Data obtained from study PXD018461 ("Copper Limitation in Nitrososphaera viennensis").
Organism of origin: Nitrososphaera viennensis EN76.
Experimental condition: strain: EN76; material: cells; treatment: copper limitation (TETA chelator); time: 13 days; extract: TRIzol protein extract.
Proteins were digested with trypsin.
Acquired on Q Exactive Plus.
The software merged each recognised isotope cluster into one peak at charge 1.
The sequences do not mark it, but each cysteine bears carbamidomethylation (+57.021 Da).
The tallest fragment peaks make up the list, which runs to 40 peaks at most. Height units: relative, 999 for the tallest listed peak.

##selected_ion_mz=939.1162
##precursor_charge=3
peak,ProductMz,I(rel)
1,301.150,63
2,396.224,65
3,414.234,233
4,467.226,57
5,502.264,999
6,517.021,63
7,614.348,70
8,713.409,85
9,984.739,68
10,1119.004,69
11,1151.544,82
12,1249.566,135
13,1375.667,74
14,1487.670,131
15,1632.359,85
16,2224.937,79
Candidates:
1. GDKLTVVNDDSAIHTATSGTGASDPNSGK [strong]
Mods: none; Calculated mass: 2814.3268 Da; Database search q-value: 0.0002; Protein: Putative blue (Type 1) copper domain protein (NVIE_027550, A0A060HVG4); Species: Nitrososphaera viennensis
Ions assigned: 502.264 y5, 1249.566 y14, 1487.670 y16, 301.150 b3, 414.234 b4, 614.348 b6, 713.409 b7, 396.224 b4-18